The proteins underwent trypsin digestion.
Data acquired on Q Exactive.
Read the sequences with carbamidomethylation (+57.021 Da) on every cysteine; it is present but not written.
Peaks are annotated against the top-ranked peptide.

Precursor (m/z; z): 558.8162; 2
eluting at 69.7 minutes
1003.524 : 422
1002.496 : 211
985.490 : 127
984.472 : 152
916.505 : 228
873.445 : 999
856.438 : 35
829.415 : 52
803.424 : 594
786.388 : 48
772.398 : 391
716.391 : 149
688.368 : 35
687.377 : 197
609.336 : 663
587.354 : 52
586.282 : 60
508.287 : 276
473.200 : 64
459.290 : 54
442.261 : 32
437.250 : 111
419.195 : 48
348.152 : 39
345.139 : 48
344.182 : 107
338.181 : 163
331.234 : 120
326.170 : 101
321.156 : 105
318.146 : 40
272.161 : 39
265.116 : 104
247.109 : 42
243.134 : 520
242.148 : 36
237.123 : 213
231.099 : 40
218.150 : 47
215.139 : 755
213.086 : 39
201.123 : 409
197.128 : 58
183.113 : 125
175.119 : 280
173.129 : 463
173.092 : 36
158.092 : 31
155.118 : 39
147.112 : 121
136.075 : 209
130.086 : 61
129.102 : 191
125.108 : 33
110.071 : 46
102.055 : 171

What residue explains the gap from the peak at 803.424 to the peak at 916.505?
The match is leucine or isoleucine (L/I): gap 113.081, residue mass 113.084.

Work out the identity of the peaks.
y1 = 147.112; y2 = 218.150; y3 = 331.234; y4 = 459.290; y5 = 587.354; y6 = 716.391; y7 = 803.424; y8 = 916.505; y9 = 1003.524; b2 = 201.123; b7 = 786.388; y1-H2O = 129.102; y1-NH3 = 130.086; y4-NH3 = 442.261; b2-H2O = 183.113; a2 = 173.129; internal SEQ = 345.139; internal SEQQ = 473.200; E immonium = 102.055

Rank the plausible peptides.
LSLSEQQLAK
Est. probability: 0.99

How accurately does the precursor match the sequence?
We calculate m/z 558.8166, so the error is -0.7 ppm.